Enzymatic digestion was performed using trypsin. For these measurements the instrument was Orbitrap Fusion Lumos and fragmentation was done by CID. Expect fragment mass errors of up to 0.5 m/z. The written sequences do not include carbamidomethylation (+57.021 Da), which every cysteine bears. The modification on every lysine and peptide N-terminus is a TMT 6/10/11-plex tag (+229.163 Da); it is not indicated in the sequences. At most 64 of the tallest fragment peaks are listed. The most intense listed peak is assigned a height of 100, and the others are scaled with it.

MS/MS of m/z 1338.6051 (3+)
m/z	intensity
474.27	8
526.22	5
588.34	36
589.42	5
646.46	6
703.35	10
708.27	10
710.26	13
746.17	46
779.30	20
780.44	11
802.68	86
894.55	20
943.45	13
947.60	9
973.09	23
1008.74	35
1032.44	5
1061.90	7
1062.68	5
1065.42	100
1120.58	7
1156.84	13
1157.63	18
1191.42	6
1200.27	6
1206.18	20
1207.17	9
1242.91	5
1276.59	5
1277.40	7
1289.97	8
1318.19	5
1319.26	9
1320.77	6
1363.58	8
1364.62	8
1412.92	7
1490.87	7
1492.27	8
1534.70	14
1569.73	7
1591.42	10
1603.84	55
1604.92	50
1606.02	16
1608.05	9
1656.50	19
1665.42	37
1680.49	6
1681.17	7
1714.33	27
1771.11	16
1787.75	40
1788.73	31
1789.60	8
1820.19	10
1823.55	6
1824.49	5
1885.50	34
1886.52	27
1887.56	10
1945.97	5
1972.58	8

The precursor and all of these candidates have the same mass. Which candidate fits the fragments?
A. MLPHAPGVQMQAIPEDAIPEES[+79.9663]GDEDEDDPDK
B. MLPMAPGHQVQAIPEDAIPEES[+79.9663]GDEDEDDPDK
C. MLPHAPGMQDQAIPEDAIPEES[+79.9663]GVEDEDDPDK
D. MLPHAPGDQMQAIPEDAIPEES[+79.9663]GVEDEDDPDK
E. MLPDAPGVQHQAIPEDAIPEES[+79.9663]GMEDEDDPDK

MLPHAPGVQMQAIPEDAIPEES[+79.9663]GDEDEDDPDK, choice A. Matched b and y ions by option: 30 for A, 26 for B, 13 for C, 13 for D and 10 for E.

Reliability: high, 99%
What each peak is: 588.34 = y3, 703.35 = y4, 947.60 = y6, 1191.42 = y8, 1363.58 = y10, 1885.50 = y14, 943.45 = y14(2+), 1157.63 = y18(2+), 1206.18 = y19(2+), 708.27 = b4, 779.30 = b5, 1032.44 = b8, 646.46 = b10(2+), 710.26 = b11(2+), 1490.87 = b12, 746.17 = b12(2+), 1603.84 = b13, 802.68 = b13(2+), 973.09 = b16(2+), 1008.74 = b17(2+), 1065.42 = b18(2+), 1242.91 = b21(2+), 1656.50 = b28(2+), 1820.19 = b31(2+), 1787.75 = y14-H3PO4, 894.55 = y14-H3PO4(2+), 1277.40 = b22-H3PO4(2+), 1771.11 = y30(2+) or b31-H3PO4(2+), 589.42 = y3 iso1, 780.44 = b5 iso1, 1364.62 = y10 iso1, 1604.92 = b13 iso1, 1886.52 = y14 iso1